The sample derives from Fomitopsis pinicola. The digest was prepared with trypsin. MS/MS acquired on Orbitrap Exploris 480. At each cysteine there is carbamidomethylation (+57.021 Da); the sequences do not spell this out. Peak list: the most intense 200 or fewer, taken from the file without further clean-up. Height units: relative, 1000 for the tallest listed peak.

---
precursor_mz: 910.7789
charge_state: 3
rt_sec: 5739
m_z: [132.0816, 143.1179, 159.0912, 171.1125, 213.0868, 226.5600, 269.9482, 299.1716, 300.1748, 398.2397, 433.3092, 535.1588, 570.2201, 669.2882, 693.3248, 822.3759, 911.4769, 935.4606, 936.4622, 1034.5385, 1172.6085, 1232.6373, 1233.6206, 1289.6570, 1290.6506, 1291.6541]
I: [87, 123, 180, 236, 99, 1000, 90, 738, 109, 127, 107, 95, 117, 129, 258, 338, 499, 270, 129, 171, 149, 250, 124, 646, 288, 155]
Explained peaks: 143.12 -> a2, 159.09 -> W immonium, 171.11 -> b2, 213.09 -> int PD, 299.17 -> b3, 300.17 -> b3 iso1, 398.24 -> b4, 822.38 -> y7, 935.46 -> y8, 936.46 -> y8 iso1, 1034.54 -> y9, 1232.64 -> y11, 1289.66 -> y12, 1290.65 -> y12 iso1, 1291.65 -> y12 iso2
Putative peptide: GIQVPDYPDGNWVGPTVIEATTNMR
Assignment confidence: good, 90%
Mods: none
Chemical formula: C120H184N32O39S
Calculated monoisotopic mass: 2729.3119 Da
Backbone bonds with an ion: 8 of 24
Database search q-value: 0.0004
Measured neutral mass: 2729.315 Da
Residues the ladder does not order: G1-I2, P5-V13, P15-T16, E19-R25